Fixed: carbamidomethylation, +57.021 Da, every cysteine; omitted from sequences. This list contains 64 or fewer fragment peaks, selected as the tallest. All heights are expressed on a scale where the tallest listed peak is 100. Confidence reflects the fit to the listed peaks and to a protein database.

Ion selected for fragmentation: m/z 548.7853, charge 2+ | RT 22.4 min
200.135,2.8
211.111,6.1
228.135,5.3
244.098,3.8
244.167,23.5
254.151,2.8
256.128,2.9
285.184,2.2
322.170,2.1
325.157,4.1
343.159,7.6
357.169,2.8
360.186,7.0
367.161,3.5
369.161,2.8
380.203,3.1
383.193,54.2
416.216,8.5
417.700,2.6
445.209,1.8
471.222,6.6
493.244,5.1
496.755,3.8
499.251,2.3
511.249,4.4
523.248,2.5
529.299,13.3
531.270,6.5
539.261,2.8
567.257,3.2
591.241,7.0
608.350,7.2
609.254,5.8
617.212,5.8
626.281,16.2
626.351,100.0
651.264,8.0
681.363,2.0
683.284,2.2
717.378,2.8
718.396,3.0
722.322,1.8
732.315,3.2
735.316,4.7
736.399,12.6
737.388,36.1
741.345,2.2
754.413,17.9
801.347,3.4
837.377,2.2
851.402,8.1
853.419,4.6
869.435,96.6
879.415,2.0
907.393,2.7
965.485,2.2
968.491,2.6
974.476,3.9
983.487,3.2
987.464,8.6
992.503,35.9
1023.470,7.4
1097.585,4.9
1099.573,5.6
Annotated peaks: 211.111 is b2-NH3, 228.135 is b2, 244.167 is y2, 325.157 is b3-H2O, 343.159 is b3, 383.193 is PLGD internal, 416.216 is y4, 471.222 is b4, 529.299 is y5, 608.350 is y6-H2O, 626.351 is y6, 681.363 is b6, 736.399 is y7-H2O, 737.388 is y7-NH3, 754.413 is y7, 853.419 is b8, 869.435 is y8, 965.485 is y9-NH3
Peptide candidates:
  NLDQPLGDPK: 99%
Modified residues: none
Explained intensity: 65%
Backbone bonds with an ion: 6 of 9
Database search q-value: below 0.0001
Residues whose order the peaks leave open: N1-L2, G7-D8, P9-K10

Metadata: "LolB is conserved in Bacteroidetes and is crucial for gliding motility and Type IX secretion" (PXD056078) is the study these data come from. Taxonomy: Flavobacterium johnsoniae. Proteolysis was carried out with trypsin. MS used: timsTOF Pro.